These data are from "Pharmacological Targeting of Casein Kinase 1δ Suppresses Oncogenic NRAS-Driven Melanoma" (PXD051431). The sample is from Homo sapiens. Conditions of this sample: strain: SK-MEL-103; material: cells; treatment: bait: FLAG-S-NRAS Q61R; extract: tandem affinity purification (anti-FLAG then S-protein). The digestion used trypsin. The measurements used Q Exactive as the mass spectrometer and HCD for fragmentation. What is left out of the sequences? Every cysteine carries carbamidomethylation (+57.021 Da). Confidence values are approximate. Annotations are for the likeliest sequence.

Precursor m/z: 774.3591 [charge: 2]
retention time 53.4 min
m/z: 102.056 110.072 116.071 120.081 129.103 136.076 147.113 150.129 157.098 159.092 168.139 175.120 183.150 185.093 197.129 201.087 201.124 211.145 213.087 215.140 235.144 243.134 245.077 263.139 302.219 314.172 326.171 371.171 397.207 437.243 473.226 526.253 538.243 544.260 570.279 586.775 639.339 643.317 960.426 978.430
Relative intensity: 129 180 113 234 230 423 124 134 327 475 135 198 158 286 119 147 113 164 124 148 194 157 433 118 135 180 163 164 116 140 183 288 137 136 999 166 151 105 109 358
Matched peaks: {"immonium E": 102.056, "immonium Y": 136.076, "a2": 157.098, "immonium W": 159.092, "internal PL-CO": 183.150, "b2": 185.093, "internal PL": 211.145, "internal DP": 213.087, "internal LE-CO": 215.140, "internal LE": 243.134, "y2-H2O": 245.077, "b3": 371.171, "internal PPLE": 437.243, "y4": 473.226, "b9++": 538.243, "y5": 570.279, "b10++": 586.775, "b11++": 643.317, "b8-H2O": 960.426, "b8": 978.430}
Peptide matches:
- SPWSNKYDPPLED, secure, 99%
Modifications: none | Elemental formula: C70H98N16O24 | Mass error: +6.2 ppm | Backbone bonds with an ion: 6 of 12 | Species: Homo sapiens